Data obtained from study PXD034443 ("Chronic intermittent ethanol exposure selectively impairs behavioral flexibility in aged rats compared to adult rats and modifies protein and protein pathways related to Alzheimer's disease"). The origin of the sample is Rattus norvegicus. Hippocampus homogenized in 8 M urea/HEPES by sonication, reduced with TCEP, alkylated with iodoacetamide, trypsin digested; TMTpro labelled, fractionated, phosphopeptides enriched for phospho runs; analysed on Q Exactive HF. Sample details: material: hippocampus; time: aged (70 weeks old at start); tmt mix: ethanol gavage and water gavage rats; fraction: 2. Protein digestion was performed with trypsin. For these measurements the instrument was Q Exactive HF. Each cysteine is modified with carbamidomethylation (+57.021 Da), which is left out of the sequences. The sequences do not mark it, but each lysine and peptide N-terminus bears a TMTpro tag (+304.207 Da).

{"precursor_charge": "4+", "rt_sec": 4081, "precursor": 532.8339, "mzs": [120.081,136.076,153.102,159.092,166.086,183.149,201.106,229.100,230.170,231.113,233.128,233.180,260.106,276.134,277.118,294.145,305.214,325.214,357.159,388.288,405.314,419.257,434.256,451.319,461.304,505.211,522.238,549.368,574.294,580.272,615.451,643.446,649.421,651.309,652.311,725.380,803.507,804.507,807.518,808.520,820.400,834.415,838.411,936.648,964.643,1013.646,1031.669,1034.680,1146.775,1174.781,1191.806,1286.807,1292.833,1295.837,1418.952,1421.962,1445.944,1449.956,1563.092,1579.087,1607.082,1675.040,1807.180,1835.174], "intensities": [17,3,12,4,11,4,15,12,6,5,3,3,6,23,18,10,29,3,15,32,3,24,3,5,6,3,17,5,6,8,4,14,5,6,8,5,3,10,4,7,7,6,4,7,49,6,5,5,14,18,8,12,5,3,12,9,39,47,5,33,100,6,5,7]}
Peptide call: NLKPIKPMQF - confident
Molecular formula: C81[13C]21H169N17[15N]6O22S | Explained intensity: 51% | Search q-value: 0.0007 | Species: Rattus norvegicus | Observed mass: 2127.306 Da | Termini: one end was not made by the enzyme | Stretches of unproven order: L2-K3, P4-I5, P7-M8
Annotation:
ion	m/z
Imm-F	120.081
y(1)	166.086
y(2)-H2O	276.134
y(2)-NH3	277.118
y(2)	294.145
whole tag	305.214
PMQ internal	357.159
b(1)	419.257
y(4)-NH3	505.211
y(4)	522.238
LKP internal	643.446
a(3)	936.648
b(3)	964.643
b(5)	1174.781
a(6)	1579.087
b(6)	1607.082
a(8)	1807.180
b(8)	1835.174